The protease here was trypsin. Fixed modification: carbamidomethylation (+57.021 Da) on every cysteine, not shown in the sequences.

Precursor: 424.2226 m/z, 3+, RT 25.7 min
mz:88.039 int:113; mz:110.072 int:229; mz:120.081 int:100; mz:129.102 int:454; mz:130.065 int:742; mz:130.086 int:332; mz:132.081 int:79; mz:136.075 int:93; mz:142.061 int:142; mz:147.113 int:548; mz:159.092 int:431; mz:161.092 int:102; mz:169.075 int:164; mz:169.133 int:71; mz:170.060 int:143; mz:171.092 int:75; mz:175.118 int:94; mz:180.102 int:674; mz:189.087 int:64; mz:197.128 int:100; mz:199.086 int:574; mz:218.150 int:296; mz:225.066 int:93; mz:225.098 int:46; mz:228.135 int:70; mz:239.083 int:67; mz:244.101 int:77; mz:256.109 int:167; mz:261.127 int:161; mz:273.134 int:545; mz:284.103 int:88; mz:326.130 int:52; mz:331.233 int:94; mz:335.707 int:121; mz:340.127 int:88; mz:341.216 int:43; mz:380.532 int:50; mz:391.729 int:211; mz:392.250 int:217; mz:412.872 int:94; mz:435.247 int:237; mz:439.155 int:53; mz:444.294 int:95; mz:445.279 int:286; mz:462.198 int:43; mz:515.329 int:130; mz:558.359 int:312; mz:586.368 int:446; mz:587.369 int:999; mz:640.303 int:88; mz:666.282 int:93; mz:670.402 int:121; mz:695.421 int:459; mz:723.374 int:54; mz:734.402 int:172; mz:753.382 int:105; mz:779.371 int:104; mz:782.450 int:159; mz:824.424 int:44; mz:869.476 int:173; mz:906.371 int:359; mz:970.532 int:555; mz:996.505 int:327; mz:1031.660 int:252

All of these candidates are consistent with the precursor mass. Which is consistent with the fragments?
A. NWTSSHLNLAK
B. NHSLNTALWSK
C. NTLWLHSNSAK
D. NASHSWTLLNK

Candidate A. Matched fragment ions of the b and y series: 11 for A, 1 for B, 2 for C and 1 for D.

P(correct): 99%
Marked peaks: 110.072 (Imm-H), 129.102 (y1-H2O), 130.086 (y1-NH3), 147.113 (y1), 159.092 (Imm-W), 218.150 (y2), 273.134 (a2), 284.103 (b2-NH3), 331.233 (y3), 341.216 (LNL internal), 391.729 (y7^2), 435.247 (y8^2), 445.279 (y4), 462.198 (b8-NH3^2), 558.359 (y5), 695.421 (y6), 782.450 (y7), 869.476 (y8), 970.532 (y9)